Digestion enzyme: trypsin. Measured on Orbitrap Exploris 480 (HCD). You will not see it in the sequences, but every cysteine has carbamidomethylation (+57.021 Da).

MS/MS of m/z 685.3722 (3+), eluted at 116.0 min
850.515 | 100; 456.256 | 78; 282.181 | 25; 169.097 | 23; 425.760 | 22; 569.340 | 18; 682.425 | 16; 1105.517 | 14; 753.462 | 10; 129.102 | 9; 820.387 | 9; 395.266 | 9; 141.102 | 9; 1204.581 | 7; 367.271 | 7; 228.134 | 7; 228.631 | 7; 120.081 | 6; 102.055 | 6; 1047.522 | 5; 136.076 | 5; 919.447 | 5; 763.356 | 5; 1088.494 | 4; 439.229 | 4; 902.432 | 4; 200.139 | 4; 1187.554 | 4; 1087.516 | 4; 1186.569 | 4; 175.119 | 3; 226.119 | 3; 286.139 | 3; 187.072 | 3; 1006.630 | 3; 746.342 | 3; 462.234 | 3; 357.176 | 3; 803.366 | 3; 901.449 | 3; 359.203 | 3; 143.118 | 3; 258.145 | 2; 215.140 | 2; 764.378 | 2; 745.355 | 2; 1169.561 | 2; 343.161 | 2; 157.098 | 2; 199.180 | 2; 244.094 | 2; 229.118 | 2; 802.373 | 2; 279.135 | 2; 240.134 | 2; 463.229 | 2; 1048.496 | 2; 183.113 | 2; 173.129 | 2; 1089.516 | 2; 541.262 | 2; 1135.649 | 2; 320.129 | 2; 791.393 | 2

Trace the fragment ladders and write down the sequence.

The neutral mass calculated from the precursor m/z 685.3722 and charge 3+ is 2053.095 Da.

y series (read from the C-terminus; start 19.018, water plus a proton):
y1 175.119: +156.101 = R
y3 359.203: +184.084 = a gap, perhaps P + S
y4 456.256: +97.053 = P
y5 569.340: +113.084 = L/I
y6 682.425: +113.085 = L/I
y7 753.462: +71.037 = A
y8 850.515: +97.053 = P
y? 1135.649: +285.134 = a gap, perhaps E + R, or V + W
Between the last y ion and the whole peptide (MH+): 918.45 = residues left unassigned

From a start of one proton (1.007), the b ions read from the N-terminal end:
b2 228.134: +227.127 = a gap, perhaps A + R, or L/I + N, or Q + V
b3 357.176: +129.042 = E
b? 763.356: +406.180 = residues left unassigned
b? 820.387: +57.031 = G
b? 919.447: +99.060 = V
b? 1048.496: +129.049 = E
b? 1105.517: +57.021 = G
b? 1204.581: +99.064 = V

Result: {227.127}E{406.180}GVEGVPALLP{184.084}R, incomplete where a mass is shown. Any L could be I.

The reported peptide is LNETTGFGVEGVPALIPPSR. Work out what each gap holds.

- LN: calculated 227.127, observed 227.127
- TTGF: calculated 406.185, observed 406.180
- PS: calculated 184.085, observed 184.084
The peptide's calculated mass is 2053.084 Da.

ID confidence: 0.99
Peaks accounted for: immonium E (102.055), immonium F (120.081), int. GV-CO (129.102), int. PA-CO (141.102), int. GV (157.098), int. PA (169.097), y_1+ (175.119), int. EG (187.072), a_2+ (200.139), b_2+ (228.134), y_4++ (228.631), int. VE (229.118), int. NE (244.094), int. PAL (282.181), int. GVE (286.139), int. GVEG (343.161), b_3+ (357.176), y_3+ (359.203), int. PALI (395.266), y_8++ (425.760), y_4-NH3+ (439.229), y_4+ (456.256), b_5-H2O+ (541.262), y_5+ (569.340), y_6+ (682.425), b_7-H2O+ (745.355), b_7-NH3+ (746.342), y_7+ (753.462), b_7+ (763.356), b_8-H2O+ (802.373), b_8+ (820.387), y_8+ (850.515), b_9-H2O+ (901.449), b_9-NH3+ (902.432), b_9+ (919.447), b_10+ (1048.496), b_11-H2O+ (1087.516), b_11-NH3+ (1088.494), b_11+ (1105.517), y_11+ (1135.649), b_12-H2O+ (1186.569), b_12-NH3+ (1187.554), b_12+ (1204.581)